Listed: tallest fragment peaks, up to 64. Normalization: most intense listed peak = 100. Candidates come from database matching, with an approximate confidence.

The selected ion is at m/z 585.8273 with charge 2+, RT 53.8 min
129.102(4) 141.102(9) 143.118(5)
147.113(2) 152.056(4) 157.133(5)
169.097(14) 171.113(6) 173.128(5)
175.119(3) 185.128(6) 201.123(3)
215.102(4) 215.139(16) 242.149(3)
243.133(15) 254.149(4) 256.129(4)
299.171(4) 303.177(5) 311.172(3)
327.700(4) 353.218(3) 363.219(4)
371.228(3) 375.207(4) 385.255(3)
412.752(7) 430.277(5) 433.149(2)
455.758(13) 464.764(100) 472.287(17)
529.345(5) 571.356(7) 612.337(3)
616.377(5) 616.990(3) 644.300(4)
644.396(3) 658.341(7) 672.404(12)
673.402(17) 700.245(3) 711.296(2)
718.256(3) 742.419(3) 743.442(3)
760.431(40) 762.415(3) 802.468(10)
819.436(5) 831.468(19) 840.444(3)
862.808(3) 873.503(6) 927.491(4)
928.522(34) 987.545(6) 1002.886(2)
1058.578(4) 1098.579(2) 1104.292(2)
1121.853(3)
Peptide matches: {"LEPASGSVLAAR": "secure"}
Molecular formula: C50H87N15O17
Calculated monoisotopic mass: 1169.6404 Da
Mass error: -0.3 ppm
Bond coverage: 8 of 11
From protein: AP-1 complex subunit gamma (CHLRE_16g676650v5, A0A2K3CVC5)
Location: 817-828
Taxon: Chlamydomonas reinhardtii
Neutral mass: 1169.640 Da
Order not shown by the fragments: L1-E2, L9-A11
Peak labels: 175.119 -> y1, 430.277 -> y4, 529.345 -> y5, 616.377 -> y6, 673.402 -> y7, 760.431 -> y8, 831.468 -> y9, 928.522 -> y10, 464.764 -> y10++, 243.133 -> b2, 742.419 -> y8-H2O, 455.758 -> y10-H2O++, 215.139 -> a2, 141.102 -> int PA-CO, 157.133 -> int LA-CO, 169.097 -> int PA, 185.128 -> int LA, 256.129 -> int PAS, 371.228 -> int SVLA

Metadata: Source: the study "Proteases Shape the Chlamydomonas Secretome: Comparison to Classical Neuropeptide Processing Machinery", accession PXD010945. Sample from Chlamydomonas reinhardtii. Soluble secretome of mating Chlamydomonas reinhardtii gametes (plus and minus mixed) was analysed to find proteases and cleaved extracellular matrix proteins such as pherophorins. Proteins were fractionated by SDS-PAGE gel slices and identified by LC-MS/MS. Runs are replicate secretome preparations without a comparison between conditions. Sample details: material: soluble secretome of mating gametes; extract: SDS-PAGE gel slice, tryptic digest. Protein digestion was performed with trypsin. Source instrument: Orbitrap Fusion.